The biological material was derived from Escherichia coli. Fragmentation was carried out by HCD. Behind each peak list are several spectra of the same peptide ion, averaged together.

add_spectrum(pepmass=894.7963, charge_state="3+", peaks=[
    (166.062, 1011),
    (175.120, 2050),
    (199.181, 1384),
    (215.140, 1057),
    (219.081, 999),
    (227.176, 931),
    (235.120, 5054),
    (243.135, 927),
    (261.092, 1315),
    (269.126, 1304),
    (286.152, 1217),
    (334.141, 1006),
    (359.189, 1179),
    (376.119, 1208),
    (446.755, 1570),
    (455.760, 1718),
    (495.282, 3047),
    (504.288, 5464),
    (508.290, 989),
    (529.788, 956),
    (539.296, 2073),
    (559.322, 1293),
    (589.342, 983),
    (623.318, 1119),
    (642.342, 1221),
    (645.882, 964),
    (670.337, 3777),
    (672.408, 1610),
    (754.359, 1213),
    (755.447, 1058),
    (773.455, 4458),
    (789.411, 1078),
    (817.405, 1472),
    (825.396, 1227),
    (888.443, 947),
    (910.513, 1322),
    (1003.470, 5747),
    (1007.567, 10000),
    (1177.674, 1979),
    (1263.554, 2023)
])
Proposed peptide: ERPGVMFADM(+15.99)ELIGIPHTIVLGDR
How sure: 99%
Also possible: n/a
Modified residues: oxidation on M10
Chemical formula: C118H192N32O35S2
Calculated mass: 2681.3669 Da
Matched intensity: 83%
Bond coverage: 14 of 23
Taxon: Escherichia coli
Peaks accounted for: {"y1": 175.120, "int. LI-CO": 199.181, "int. TI": 215.140, "int. LI": 227.176, "int. PH": 235.120, "int. EL": 243.135, "b2-NH3": 269.126, "b2": 286.152, "int. FAD": 334.141, "y8-H2O++": 446.755, "y8++": 455.760, "y9-H2O++": 495.282, "y9++": 504.288, "b5": 539.296, "y5": 559.322, "y11++": 589.342, "a6": 642.342, "y12++": 645.882, "b6": 670.337, "y6": 672.408, "y7-H2O": 755.447, "y7": 773.455, "a7": 789.411, "b7": 817.405, "b8": 888.443, "y8": 910.513, "b9": 1003.470, "y9": 1007.567, "y11": 1177.674}